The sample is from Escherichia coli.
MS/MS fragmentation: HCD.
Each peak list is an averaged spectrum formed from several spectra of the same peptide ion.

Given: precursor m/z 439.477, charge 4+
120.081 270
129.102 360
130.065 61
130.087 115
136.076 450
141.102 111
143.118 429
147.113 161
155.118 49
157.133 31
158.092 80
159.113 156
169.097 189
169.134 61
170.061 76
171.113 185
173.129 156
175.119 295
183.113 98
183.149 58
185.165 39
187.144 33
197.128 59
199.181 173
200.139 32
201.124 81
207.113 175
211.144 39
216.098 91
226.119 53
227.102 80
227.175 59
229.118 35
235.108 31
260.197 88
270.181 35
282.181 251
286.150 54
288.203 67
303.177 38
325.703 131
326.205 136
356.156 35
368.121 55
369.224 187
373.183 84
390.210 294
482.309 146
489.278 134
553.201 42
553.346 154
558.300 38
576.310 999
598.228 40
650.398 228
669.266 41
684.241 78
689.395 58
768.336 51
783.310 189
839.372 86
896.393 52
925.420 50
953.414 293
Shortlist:
1) AVVMDHDANIISVSQR	99%
Chemical formula: C73H123N23O25S; Theoretical neutral mass: 1753.8781 Da; Backbone bonds with an ion: 11 of 15; Source protein: Glycerol kinase (glpK, P0A6F3); Protein's organism: Escherichia coli; Residues whose order the peaks leave open: A1-V2, M4-D7
Peak labels:
- y5, 576.310
- a2, 143.118
- y1, 175.119
- y3, 390.210
- b9, 953.414
- b2, 171.113
- y4, 489.278
- b8, 839.372
- y3-NH3, 373.183
- y1-NH3, 158.092
- y6, 689.395
- internal-DHD, 368.121
- y2-NH3, 286.150
- b7, 768.336
- a9, 925.420
- y2, 303.177
- y5-H2O, 558.300
- b3, 270.181